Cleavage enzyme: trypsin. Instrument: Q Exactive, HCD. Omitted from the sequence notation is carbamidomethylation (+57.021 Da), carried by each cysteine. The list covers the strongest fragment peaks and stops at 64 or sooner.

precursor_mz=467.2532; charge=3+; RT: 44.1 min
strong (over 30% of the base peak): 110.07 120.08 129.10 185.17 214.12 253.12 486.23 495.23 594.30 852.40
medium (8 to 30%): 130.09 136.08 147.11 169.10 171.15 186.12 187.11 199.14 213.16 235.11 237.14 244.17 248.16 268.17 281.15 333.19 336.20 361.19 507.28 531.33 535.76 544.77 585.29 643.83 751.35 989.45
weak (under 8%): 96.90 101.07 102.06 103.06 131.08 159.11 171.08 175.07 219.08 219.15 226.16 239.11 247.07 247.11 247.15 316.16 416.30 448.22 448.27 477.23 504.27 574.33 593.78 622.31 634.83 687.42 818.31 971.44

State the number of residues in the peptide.
A total of 13 residues.

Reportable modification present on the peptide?
No modification to report.

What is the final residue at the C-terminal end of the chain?
Lysine, written K.

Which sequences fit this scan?
LVVVHTEDGTTTK (confidence 99%)

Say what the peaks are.
immonium E at 102.06, immonium H at 110.07, y(1)-H2O+ at 129.10, y(1)-NH3+ at 130.09, y(1)+ at 147.11, VV-CO internal at 171.15, a(2)+ at 185.17, VV internal at 199.14, b(2)+ at 213.16, VH internal at 237.14, HT internal at 239.11, y(2)+ at 248.16, VVH internal at 336.20, y(9)-H2O++ at 486.23, y(9)++ at 495.23, y(5)+ at 507.28, y(10)-H2O++ at 535.76, y(10)++ at 544.77, y(11)-H2O++ at 585.29, y(11)++ at 594.30, y(6)+ at 622.31, y(12)-H2O++ at 634.83, y(12)++ at 643.83, y(7)+ at 751.35, y(8)+ at 852.40, y(9)-H2O+ at 971.44, y(9)+ at 989.45

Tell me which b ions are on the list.
b2.

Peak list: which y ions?
y1, y2, y5, y6, y7, y8, y9, y10, y11 and y12.

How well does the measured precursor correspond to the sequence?
The error is +1.6 ppm relative to the theoretical m/z of 467.2524.

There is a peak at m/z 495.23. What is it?
The ion observed at m/z 495.23 is y(9)++. It represents the last 9 residues (HTEDGTTTK), charge 2+.